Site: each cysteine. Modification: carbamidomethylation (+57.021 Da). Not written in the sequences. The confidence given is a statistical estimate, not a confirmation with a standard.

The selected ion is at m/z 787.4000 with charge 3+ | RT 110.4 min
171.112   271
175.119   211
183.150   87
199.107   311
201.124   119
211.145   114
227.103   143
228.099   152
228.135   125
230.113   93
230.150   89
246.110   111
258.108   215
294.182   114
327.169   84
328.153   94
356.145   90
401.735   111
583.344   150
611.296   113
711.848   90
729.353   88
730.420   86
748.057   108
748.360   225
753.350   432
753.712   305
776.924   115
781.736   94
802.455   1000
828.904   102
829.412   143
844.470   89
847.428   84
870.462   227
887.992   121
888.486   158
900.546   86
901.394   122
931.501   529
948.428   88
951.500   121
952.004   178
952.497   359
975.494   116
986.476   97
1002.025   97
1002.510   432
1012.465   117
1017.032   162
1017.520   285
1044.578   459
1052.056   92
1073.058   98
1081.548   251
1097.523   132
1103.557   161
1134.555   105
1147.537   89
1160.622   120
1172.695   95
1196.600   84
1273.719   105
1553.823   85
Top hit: TPEEESIDWTKIEPGVNFLR
How sure: very likely, 90%
Modifications: none; Chemical formula: C106H162N26O35; Precursor error: +3.6 ppm; Matched intensity: 46%; Bond coverage: 12 of 19; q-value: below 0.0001; Protein match: Lectin, mannose-binding 2 (Lman2, G3H177); Position in protein: 281-300; Organism: Cricetulus griseus; Measured neutral mass: 2359.178 Da
Ion assignments: [(171.112, "a2"), (175.119, "y1"), (199.107, "b2"), (201.124, "internal SI"), (227.103, "internal PE"), (230.150, "internal TK"), (328.153, "b3"), (356.145, "internal PEE"), (401.735, "y7++"), (730.420, "y12++"), (781.736, "prec-NH3+++"), (802.455, "y7"), (844.470, "y14++"), (887.992, "y15++"), (888.486, "y15++ iso1"), (901.394, "b8"), (931.501, "y8"), (952.497, "y16++"), (1017.032, "y17++"), (1044.578, "y9"), (1081.548, "y18++"), (1172.695, "y10"), (1273.719, "y11")]

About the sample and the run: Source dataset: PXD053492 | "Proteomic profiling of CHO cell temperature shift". The sample was obtained from Cricetulus griseus. The digesting enzyme was trypsin. The measurements used Orbitrap Eclipse as the mass spectrometer and HCD for fragmentation.